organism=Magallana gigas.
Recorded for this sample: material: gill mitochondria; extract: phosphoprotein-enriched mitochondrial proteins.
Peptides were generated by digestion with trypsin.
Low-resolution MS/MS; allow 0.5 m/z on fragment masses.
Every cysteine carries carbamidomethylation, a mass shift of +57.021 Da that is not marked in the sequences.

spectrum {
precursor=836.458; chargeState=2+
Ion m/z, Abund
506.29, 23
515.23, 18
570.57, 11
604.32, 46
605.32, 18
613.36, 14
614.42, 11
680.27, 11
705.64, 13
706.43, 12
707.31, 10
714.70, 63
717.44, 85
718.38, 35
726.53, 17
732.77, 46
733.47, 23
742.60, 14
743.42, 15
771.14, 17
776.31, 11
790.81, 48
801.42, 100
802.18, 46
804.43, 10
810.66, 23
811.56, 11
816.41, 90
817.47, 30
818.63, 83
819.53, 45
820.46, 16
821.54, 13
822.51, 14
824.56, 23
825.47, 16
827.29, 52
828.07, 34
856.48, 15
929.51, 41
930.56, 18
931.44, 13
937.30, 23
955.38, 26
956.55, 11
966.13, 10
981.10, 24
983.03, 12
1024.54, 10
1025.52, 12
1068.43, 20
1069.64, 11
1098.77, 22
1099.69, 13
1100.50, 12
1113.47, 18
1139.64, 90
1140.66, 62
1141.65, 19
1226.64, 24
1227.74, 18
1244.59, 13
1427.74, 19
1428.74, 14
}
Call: MIGGSSPIIVLNQNTK
P(correct): 99%
Intensity explained: 50%
Bonds covered: 8 of 15
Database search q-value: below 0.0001
Precursor neutral mass: 1670.901 Da
Marked peaks: {"515.23": "b6-18", "570.57": "y10^2", "604.32": "y5", "605.32": "y5 iso1", "714.70": "y14^2", "717.44": "y6", "718.38": "y6 iso1", "743.42": "b8", "771.14": "y15^2", "816.41": "y7", "817.47": "y7 iso1", "827.29": "precursor-18^2", "856.48": "b9", "929.51": "y8", "930.56": "y8 iso1", "955.38": "b10", "956.55": "b10 iso1", "1024.54": "y9-18", "1025.52": "y9-17", "1068.43": "b11", "1139.64": "y10", "1140.66": "y10 iso1", "1226.64": "y11", "1227.74": "y11 iso1", "1427.74": "y14", "1428.74": "y14 iso1"}